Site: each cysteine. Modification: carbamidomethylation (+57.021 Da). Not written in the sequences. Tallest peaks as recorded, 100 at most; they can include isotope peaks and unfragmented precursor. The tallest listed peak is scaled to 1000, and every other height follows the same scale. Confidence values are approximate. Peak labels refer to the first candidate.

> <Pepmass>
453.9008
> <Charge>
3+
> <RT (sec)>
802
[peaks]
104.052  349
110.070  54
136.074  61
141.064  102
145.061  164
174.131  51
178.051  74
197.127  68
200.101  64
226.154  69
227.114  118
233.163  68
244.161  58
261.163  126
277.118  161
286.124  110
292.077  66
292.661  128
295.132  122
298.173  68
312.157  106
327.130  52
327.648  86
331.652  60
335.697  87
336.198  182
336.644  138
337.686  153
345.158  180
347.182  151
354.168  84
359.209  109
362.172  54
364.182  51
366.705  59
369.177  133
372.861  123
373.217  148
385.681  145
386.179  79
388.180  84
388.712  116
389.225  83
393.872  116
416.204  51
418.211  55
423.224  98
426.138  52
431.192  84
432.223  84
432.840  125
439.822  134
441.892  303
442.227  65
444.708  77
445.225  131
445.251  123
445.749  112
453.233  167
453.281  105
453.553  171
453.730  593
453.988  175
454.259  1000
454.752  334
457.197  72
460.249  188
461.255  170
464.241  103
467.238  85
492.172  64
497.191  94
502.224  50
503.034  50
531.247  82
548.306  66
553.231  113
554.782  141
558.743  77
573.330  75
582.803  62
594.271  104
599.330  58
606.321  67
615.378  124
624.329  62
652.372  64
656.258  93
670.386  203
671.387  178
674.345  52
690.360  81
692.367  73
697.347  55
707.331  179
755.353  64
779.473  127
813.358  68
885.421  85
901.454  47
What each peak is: y(3) at 373.217, y(4) at 460.249, y(5) at 573.330, y(6) at 670.386, y(6)^2 at 335.697, b(2) at 145.061, b(6) at 502.224, y(6)-H2O at 652.372, y(9)-H2O^2 at 464.241, b(4)-NH3 at 327.130, y(6) M+1 at 671.387
Assignment: SGAQASSTPLSPTR (confidence 90%)
Formula: C55H94N18O22
Precursor error: +1.1 ppm
Intensity explained: 11%
Backbone bonds with an ion: 6 of 13
From protein: Prelamin-A/C (LMNA, P02545)
Position in protein: 12-25

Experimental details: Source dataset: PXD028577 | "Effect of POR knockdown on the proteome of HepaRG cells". Biological source: Homo sapiens. Sample conditions: strain: HepaRG; material: differentiated HepaRG cells; genotype: vector control. Digestion of the proteins employed trypsin. The experiment used 6550 iFunnel Q-TOF LC/MS as its mass spectrometer.